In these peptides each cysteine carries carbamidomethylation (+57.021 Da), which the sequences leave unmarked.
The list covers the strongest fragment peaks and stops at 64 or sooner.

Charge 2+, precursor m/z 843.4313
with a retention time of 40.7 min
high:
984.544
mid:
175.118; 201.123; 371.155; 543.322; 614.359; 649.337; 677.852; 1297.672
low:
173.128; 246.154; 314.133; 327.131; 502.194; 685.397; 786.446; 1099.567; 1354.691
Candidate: SLMGPTDPTTAAPGTIR [99%]
Elemental formula: C71H120N20O25S
Monoisotopic mass: 1684.8454 Da
Intensity explained: 93%
Bonds covered: 10 of 16
Observed mass: 1684.848 Da
Labelled peaks: 175.118 y1 | 543.322 y5 | 614.359 y6 | 685.397 y7 | 786.446 y8 | 984.544 y10 | 1099.567 y11 | 1297.672 y13 | 649.337 y13²⁺ | 1354.691 y14 | 677.852 y14²⁺ | 201.123 b2 | 173.128 a2 | 314.133 int PTD | 371.155 int GPTD

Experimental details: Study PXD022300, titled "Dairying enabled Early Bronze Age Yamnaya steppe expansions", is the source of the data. Recorded for this sample: organism: Homo sapiens; material: dental calculus (ancient). Digested with trypsin. Instrument used: Q Exactive HF.